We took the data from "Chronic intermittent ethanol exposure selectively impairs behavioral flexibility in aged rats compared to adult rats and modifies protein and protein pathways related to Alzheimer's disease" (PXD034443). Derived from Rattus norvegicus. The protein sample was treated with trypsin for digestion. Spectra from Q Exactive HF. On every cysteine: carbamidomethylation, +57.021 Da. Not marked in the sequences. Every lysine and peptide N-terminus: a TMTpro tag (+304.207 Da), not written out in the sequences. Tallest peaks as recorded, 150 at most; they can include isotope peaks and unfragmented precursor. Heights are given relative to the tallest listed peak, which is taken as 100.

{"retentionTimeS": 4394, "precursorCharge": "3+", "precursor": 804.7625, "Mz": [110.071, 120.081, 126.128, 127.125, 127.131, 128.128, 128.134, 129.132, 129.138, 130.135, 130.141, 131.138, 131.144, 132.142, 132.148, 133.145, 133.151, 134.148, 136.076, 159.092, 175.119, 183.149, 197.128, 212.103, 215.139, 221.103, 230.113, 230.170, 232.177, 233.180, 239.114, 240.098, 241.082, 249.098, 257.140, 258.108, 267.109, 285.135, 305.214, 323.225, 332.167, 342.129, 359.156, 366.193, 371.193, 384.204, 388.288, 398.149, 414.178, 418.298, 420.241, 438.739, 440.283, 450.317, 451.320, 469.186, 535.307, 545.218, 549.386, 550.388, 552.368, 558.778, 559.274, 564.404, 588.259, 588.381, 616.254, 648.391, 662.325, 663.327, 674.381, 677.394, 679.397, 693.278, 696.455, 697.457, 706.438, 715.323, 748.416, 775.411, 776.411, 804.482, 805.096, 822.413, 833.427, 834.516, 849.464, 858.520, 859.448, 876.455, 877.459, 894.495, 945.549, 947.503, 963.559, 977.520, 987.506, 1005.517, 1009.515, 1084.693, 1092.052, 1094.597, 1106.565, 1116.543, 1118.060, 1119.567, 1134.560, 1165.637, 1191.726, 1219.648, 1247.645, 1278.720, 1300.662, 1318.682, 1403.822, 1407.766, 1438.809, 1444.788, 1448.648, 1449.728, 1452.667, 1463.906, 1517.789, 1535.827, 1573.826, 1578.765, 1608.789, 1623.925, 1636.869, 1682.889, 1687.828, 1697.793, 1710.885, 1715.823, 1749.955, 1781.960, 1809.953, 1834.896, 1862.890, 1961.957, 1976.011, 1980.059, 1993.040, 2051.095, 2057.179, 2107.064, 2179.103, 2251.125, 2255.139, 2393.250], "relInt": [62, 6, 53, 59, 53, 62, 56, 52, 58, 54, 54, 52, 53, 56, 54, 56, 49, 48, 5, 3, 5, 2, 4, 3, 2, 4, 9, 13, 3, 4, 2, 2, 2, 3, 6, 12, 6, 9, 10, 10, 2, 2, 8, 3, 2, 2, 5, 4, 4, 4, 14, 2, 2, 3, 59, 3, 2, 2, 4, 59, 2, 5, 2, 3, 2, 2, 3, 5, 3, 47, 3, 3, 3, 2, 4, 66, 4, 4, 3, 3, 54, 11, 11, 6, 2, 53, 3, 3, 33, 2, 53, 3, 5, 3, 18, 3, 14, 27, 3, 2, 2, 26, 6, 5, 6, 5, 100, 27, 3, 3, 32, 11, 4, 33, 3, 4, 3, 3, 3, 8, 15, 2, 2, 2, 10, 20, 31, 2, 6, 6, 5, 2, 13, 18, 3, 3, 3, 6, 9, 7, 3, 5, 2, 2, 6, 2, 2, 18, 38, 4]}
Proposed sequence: DQDLTQEIAMEHFVK [near certain]
Mass error: +0.2 ppm
Share of listed intensity explained: 83%
Bond coverage: 13 of 14
Source protein: A kinase (PRKA) anchor protein 8-like (Akap8l, A0A9K3Y6N0)
Taxon: Rattus norvegicus
Observed mass: 2411.266 Da
Residues whose order the peaks leave open: Q2-D3
Ions assigned:
mz,ion
451.320,y1
550.388,y2
697.457,y3
834.516,y4
963.559,y5
1094.597,y6
1165.637,y7
1278.720,y8
1407.766,y9
1535.827,y10
1636.869,y11
1749.955,y12
1993.040,y14
420.241,b1
663.327,b3
776.411,b4
877.459,b5
1005.517,b6
1134.560,b7
1247.645,b8
1318.682,b9
1449.728,b10
1578.765,b11
1715.823,b12
1862.890,b13
1961.957,b14
945.549,y5-H2O
1976.011,y14-NH3
859.448,b5-H2O
987.506,b6-H2O
1116.543,b7-H2O
1300.662,b9-H2O
748.416,a4
849.464,a5
977.520,a6
1106.565,a7
1219.648,a8
1687.828,a12
1834.896,a13
197.128,int. LT-H2O
212.103,int. TQ-H2O
215.139,int. LT
230.113,int. TQ
239.114,int. EH-CO
240.098,int. QE-H2O
249.098,int. EH-H2O
257.140,int. HF-CO
258.108,int. QE
267.109,int. EH
285.135,int. HF
359.156,int. TQE
371.193,int. QEI
384.204,int. HFV
398.149,int. MEH
414.178,int. EHF
469.186,int. AMEH
545.218,int. MEHF
110.071,H immonium
120.081,F immonium
305.214,cleaved tag
126.128,tag reporter
127.125,tag reporter
127.131,tag reporter
128.128,tag reporter
128.134,tag reporter
129.132,tag reporter
129.138,tag reporter
130.135,tag reporter
130.141,tag reporter
131.138,tag reporter
131.144,tag reporter
132.142,tag reporter
132.148,tag reporter
133.145,tag reporter
133.151,tag reporter
134.148,tag reporter